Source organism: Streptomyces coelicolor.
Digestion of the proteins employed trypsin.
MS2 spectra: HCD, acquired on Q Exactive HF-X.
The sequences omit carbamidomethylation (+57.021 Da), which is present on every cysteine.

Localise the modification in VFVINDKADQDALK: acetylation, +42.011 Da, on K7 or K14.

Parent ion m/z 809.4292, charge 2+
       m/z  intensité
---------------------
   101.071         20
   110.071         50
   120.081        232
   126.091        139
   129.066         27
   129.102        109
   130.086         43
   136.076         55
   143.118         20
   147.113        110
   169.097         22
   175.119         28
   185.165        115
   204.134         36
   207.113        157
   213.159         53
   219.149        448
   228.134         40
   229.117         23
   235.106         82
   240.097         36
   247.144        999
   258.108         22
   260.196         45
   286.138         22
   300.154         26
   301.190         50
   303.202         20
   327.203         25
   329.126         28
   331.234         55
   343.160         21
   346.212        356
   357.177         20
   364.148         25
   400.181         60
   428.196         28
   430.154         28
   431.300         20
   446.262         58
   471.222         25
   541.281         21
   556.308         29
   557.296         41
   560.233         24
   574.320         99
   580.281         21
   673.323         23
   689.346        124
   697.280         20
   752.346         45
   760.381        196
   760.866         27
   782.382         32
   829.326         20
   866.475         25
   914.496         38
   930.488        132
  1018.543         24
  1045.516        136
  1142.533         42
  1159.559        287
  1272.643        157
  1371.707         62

The site is K7: VFVINDK(ac)ADQDALK. Take y1+ at 147.113, y6+ at 689.346 and y7+ at 760.381: this evidence fits K7 and not K14.

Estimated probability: 0.99
Assignments:
247.144 b2+
219.149 a2+
346.212 b3+
1159.559 y10+
120.081 immonium F
760.381 y7+
1272.643 y11+
126.091 immonium K(ac)-NH3
1045.516 y9+
930.488 y8+
689.346 y6+
185.165 internal-VI-CO
147.113 y1+
129.102 y1-H2O+
574.320 y5+
1371.707 y12+
400.181 internal-NDK(ac)
446.262 y4+
331.234 y3+
213.159 internal-VI
260.196 y2+
130.086 y1-NH3+
1142.533 y10-NH3+
557.296 y5-NH3+
228.134 internal-IN
556.308 b5-NH3+
430.154 internal-ADQD
300.154 internal-DAL
471.222 internal-NDK(ac)A
327.203 internal-VIN
286.138 internal-DK(ac)
580.281 y10++
343.160 internal-IND
357.177 internal-DK(ac)A
143.118 immonium K(ac)
101.071 immonium Q